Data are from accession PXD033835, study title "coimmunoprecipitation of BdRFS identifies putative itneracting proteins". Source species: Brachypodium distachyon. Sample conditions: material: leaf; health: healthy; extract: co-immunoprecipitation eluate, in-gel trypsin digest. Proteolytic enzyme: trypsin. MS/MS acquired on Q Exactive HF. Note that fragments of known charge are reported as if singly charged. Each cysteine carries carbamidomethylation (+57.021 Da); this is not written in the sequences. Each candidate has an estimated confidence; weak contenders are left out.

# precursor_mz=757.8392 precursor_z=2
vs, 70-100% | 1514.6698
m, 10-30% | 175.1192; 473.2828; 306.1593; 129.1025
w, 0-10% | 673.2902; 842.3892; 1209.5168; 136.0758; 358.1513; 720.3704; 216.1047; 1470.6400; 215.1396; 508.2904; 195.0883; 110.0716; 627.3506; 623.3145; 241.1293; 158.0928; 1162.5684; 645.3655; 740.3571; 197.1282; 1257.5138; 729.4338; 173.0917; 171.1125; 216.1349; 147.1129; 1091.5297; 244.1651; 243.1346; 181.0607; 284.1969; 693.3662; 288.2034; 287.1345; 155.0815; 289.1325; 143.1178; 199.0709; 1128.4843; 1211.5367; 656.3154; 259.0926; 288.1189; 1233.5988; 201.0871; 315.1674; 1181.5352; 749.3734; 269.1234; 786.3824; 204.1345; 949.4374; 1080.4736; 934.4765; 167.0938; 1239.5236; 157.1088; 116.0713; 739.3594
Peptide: TREGNDLYMEMR (confidence 99%)
Modifications: none
Molecular formula: C61H99N19O22S2
Bond coverage: 8 of 11
Ions assigned: 175.1192 y1, 306.1593 y2, 842.3892 y6, 1128.4843 y9, 1257.5138 y10, 673.2902 b6, 786.3824 b7, 949.4374 b8, 1080.4736 b9, 1209.5168 b10, 157.1088 y1-H2O, 158.0928 y1-NH3, 289.1325 y2-NH3, 1239.5236 y10-H2O, 241.1293 b2-NH3, 1514.6698 parent, 136.0758 imm Y